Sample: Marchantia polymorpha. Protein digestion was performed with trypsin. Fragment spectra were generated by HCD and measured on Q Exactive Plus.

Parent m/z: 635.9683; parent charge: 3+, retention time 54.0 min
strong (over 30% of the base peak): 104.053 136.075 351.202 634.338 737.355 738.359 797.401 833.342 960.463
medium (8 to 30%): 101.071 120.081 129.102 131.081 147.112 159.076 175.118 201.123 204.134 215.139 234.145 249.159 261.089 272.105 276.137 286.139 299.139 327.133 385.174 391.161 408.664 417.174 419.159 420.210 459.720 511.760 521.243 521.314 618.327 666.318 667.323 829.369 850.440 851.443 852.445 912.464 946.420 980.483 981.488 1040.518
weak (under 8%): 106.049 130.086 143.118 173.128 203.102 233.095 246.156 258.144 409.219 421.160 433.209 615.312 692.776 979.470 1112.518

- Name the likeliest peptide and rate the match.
  M[Oxidation]KEGQQDIYYITGESK [almost certain]

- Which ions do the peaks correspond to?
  {"101.07": "imm(Q)", "104.05": "imm(M)", "129.10": "y1-H2O", "130.09": "y1-NH3", "136.08": "imm(Y)", "147.11": "y1", "234.15": "y2", "276.14": "b2", "408.66": "b7-NH3++", "417.17": "b7++", "420.21": "y4", "634.34": "y6", "797.40": "y7", "833.34": "b7", "946.42": "b8", "960.46": "y8"}
Probably co-isolated: ASMEIAQEYAR (2+), giving b2 159.08, y1 175.12, y2 246.16, y3 409.22, b4 419.16, y5 666.32, y6 737.36, y7 850.44